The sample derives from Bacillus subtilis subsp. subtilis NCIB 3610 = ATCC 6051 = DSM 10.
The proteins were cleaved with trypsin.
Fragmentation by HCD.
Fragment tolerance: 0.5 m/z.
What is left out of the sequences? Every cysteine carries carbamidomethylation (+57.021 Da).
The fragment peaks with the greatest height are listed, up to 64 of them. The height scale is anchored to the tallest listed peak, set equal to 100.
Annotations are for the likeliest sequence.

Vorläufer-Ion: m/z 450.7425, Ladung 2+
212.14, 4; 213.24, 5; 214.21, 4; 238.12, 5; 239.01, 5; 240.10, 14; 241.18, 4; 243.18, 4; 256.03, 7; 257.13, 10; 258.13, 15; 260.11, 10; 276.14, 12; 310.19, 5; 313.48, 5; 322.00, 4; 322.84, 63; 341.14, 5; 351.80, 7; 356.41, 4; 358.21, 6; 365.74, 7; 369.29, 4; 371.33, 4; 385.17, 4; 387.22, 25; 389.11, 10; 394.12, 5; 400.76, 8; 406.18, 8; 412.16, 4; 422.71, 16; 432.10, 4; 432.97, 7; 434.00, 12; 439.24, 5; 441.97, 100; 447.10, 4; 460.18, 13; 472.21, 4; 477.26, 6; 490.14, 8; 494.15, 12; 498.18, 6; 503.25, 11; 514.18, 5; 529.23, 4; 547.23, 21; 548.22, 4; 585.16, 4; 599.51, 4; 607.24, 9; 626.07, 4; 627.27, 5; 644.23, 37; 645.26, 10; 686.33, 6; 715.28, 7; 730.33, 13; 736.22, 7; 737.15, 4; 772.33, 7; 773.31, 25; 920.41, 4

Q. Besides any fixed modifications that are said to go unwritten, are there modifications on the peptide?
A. No, there is none to report.

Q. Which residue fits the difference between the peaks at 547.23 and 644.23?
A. The residue matching the gap of 97.00 is proline (P), residue mass 97.05.

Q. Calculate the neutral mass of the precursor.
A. 899.470 Da, obtained as 2 × (m/z − 1.00728).

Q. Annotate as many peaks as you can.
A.
y2: 276.14
y3: 389.11
y4: 460.18
y5: 547.23
y6: 644.23
y6(2+): 322.84
y7: 715.28
y8: 772.33
b3: 257.13
y2-18: 258.13
y5-18: 529.23
y6-17: 627.27
b3-18: 239.01
b3-17: 240.10
b6-18: 494.15
b7-18: 607.24
b8-18: 736.22
p-18(2+): 441.97
y5 iso1: 548.22
y6 iso1: 645.26

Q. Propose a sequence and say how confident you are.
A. QGAPSAIEK - near certain, 99%

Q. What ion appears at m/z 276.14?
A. Ion: y2. m/z: 276.14. Corresponds to the last 2 residues (EK), charge 1+.

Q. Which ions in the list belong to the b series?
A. b3.

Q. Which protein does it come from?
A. Uncharacterized protein YbxB (ybxB, P37872), residues 168 to 176.